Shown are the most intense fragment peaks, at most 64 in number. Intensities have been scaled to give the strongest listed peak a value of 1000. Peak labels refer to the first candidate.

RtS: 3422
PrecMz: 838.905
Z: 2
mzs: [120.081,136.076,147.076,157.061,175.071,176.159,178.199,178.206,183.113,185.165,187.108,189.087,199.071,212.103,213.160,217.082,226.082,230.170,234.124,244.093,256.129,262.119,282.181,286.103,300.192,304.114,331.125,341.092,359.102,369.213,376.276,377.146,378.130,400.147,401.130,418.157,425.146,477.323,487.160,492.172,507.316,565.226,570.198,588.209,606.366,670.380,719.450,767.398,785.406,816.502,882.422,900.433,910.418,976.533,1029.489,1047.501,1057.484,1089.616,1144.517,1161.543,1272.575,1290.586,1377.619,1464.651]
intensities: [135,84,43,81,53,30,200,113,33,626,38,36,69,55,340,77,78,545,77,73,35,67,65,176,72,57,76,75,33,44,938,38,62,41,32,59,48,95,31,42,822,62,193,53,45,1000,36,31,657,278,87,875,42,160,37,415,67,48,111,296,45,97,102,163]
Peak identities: 376.276 -> y1, 507.316 -> y2, 670.380 -> y3, 785.406 -> y4, 900.433 -> y5, 1047.501 -> y6, 1161.543 -> y7, 1290.586 -> y8, 1377.619 -> y9, 1464.651 -> y10, 213.160 -> b2, 300.192 -> b3, 767.398 -> y4-H2O, 882.422 -> y5-H2O, 1029.489 -> y6-H2O, 1144.517 -> y7-NH3, 1272.575 -> y8-H2O, 282.181 -> b3-H2O, 369.213 -> b4-H2O, 185.165 -> a2, 147.076 -> int. SS-CO, 157.061 -> int. SS-H2O, 175.071 -> int. SS, 187.108 -> int. VS, 189.087 -> int. SE-CO, 199.071 -> int. SE-H2O, 217.082 -> int. SE, 226.082 -> int. EN-H2O, 234.124 -> int. NF-CO, 244.093 -> int. EN, 262.119 -> int. NF, 286.103 -> int. SSE-H2O, 304.114 -> int. SSE, 331.125 -> int. SEN, 377.146 -> int. NFD, 378.130 -> int. FDD, 418.157 -> int. SSEN, 492.172 -> int. NFDD, 120.081 -> imm. F, 136.076 -> imm. Y, 230.170 -> tag ion
Proposed peptide: LVSSENFDDYMK(tmt)
Probability: 0.99
Other candidates: nothing close
Elemental formula: C71[13C]4H114N15[15N]O25S
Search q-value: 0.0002
From protein: Fatty acid-binding protein, adipocyte (Fabp4, P04117)
Position in protein: 11-22
Protein's organism: Mus musculus
Precursor neutral mass: 1675.795 Da
Residues whose order the peaks leave open: L1-V2

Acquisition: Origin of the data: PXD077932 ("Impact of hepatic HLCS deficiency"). Organism(s): Mus musculus. Sample conditions: run type: fraction series; material: liver; genotype: Hlcs floxed; time: 24 h fasted; tmt mix: eGFP-injected control and iCre-injected Hlcs liver knockout; fraction: 19. Proteolysis: trypsin. Spectra were acquired by HCD fragmentation; the instrument was Orbitrap Fusion Lumos.